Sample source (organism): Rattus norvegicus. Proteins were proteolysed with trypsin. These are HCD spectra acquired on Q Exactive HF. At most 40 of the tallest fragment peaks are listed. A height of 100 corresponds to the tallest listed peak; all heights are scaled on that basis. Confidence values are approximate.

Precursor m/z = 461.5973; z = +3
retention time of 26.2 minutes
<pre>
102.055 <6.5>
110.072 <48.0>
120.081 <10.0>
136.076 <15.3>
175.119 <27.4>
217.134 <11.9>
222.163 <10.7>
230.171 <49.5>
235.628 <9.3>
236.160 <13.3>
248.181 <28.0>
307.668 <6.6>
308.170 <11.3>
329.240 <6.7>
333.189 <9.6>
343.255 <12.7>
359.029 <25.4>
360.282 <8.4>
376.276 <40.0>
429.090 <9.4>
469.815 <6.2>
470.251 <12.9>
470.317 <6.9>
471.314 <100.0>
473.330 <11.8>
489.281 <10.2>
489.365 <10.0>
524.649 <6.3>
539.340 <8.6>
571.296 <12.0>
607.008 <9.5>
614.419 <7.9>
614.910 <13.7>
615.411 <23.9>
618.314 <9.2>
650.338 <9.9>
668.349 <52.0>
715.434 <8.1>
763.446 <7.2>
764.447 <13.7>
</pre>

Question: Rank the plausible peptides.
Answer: {"(+229.16)-LQPFPTHASR": "confident"}

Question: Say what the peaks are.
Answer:
* 175.119 = y1
* 333.189 = y3
* 470.251 = y4
* 235.628 = y4^2
* 571.296 = y5
* 668.349 = y6
* 343.255 = b1
* 471.314 = b2
* 715.434 = b4
* 650.338 = y6-18
* 110.072 = imm H
* 120.081 = imm F
* 230.171 = whole tag